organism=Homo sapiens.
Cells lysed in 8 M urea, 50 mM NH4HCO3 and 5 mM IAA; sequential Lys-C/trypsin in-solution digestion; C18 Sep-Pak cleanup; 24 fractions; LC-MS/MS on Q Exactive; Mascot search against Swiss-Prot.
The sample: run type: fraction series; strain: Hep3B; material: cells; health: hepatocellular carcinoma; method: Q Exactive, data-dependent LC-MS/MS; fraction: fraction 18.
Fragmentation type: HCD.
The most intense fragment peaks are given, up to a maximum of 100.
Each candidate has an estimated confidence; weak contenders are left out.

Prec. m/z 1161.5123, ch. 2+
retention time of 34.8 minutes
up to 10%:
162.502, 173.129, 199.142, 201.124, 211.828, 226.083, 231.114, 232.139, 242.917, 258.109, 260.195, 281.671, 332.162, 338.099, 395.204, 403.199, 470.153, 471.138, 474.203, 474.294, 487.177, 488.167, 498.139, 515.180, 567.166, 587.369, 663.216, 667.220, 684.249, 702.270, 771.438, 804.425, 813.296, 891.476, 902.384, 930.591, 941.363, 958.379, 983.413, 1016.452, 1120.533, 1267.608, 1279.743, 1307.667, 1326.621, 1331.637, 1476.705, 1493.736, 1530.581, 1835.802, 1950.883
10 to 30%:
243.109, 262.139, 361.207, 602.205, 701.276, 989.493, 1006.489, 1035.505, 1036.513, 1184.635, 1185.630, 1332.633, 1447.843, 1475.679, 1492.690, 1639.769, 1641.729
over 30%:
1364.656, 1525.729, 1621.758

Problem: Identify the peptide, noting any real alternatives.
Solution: NQEDDVEQPFNDSGC[Carbamidomethyl]LLVDK
Assignment confidence: 0.99

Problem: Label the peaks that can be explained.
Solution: 226.083 b2-NH3, 243.109 b2, 258.109 int. QE, 262.139 y2, 361.207 y3, 470.153 b4-NH3, 474.203 int. PFND, 474.294 y4, 487.177 b4, 488.167 int. QEDD, 587.369 y5, 602.205 b5, 684.249 b6-NH3, 701.276 b6, 804.425 y7, 813.296 b7-NH3, 891.476 y8, 941.363 b8-NH3, 958.379 b8, 1006.489 y9, 1120.533 y10, 1267.608 y11, 1364.656 y12, 1475.679 y13-NH3, 1492.690 y13, 1621.758 y14, 1950.883 y17

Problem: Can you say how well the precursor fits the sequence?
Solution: By calculation the m/z is 1161.5132, which means an error of -0.7 ppm.

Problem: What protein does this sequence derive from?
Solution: Claspin (CLSPN, Q9HAW4), residues 193 to 212.